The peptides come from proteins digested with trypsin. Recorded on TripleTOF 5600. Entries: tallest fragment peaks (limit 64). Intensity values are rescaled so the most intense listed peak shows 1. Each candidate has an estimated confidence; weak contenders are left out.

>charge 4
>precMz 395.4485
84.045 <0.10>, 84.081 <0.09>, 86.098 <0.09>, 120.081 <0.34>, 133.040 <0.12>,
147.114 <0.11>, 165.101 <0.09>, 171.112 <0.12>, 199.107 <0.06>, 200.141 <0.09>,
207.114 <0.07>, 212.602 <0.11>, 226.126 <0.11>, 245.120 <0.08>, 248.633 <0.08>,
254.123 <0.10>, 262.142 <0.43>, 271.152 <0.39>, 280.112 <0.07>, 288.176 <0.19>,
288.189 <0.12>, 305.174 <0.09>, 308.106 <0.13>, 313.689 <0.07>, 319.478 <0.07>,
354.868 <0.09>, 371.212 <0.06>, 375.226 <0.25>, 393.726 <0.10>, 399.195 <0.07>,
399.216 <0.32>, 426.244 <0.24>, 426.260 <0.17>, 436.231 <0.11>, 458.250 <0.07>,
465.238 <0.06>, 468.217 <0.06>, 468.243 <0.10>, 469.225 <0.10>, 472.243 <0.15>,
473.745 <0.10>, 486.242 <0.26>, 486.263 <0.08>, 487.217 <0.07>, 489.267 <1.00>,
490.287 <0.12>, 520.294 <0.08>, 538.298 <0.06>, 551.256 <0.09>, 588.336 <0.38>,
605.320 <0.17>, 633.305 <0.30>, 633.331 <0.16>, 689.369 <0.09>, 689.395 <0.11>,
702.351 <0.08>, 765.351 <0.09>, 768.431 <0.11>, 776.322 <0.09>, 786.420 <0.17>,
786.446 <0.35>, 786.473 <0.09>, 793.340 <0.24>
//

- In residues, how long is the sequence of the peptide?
  The peptide has 13 residues.

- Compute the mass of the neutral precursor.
  It comes to 1577.765 Da, via (m/z − 1.00728) × 4.

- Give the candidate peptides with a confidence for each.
  RNQSFC[Carbamidomethyl]PTVNLDK
Reliability: confident

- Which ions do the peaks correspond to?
  84.045,imm Q-NH3
84.081,imm K-NH3
86.098,imm L/I
120.081,imm F
147.114,y1
254.123,b2-NH3
262.142,y2
271.152,b2
280.112,internal-FC[Carbamidomethyl]-CO
308.106,internal-FC[Carbamidomethyl]
371.212,a3
375.226,y3
393.726,y7^2
399.216,b3
458.250,a4
468.243,b4-H2O
469.225,b4-NH3
472.243,y4-NH3
473.745,y8^2
486.242,b4
487.217,b8-H2O^2
489.267,y4
588.336,y5
605.320,a5
633.305,b5
689.395,y6
765.351,a6
768.431,y7-H2O
776.322,b6-NH3
786.446,y7
793.340,b6

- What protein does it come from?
  Large ribosomal subunit protein uL15 (RPL27A, P46776), residues 65 to 77.